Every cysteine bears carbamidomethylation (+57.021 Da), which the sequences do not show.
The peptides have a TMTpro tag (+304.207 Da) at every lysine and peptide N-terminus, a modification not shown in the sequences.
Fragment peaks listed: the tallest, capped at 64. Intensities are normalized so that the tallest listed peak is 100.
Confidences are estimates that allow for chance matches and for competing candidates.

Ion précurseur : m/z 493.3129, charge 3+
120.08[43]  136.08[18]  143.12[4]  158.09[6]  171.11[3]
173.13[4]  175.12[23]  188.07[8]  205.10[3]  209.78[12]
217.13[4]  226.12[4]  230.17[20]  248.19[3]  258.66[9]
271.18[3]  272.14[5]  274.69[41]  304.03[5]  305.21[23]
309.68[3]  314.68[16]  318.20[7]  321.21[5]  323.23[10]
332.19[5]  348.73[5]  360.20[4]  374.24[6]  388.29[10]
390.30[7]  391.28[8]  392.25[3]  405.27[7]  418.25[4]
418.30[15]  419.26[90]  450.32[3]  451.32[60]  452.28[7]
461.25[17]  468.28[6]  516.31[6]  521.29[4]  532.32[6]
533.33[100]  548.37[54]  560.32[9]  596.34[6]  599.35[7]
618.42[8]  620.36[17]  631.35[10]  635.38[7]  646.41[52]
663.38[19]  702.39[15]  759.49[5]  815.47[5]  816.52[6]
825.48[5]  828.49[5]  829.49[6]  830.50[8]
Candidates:
1) LDLLGNPK [secure]
Chemical formula: C55[13C]14H118N12[15N]4O18
Theoretical neutral mass: 1476.9161 Da
Explained intensity: 41%
Bonds covered: 7 of 7
Taxon: Rattus norvegicus
Fragment assignments: y1 (451.32) | y2 (548.37) | y2++ (274.69) | b1 (418.30) | b2 (533.33) | b3 (646.41) | b4 (759.49) | b5 (816.52) | a1 (390.30) | a3 (618.42) | cleaved tag (305.21)
Likely also present: NPFLAAVTANR/3 at m/z 493.29, with y1 (175.12) | y3 (360.20) | y4 (461.25) | b2 (516.31) | y5 (560.32) | y6 (631.35) | b3 (663.38) | y7 (702.39) | y8 (815.47)

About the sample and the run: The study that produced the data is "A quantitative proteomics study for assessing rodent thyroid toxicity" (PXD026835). Species: Rattus norvegicus. Sample conditions: strain: Wistar (RjHan:WI), male; material: liver; fraction: 1. Protease: trypsin. The spectra come from Q Exactive HF, and fragmentation was by HCD.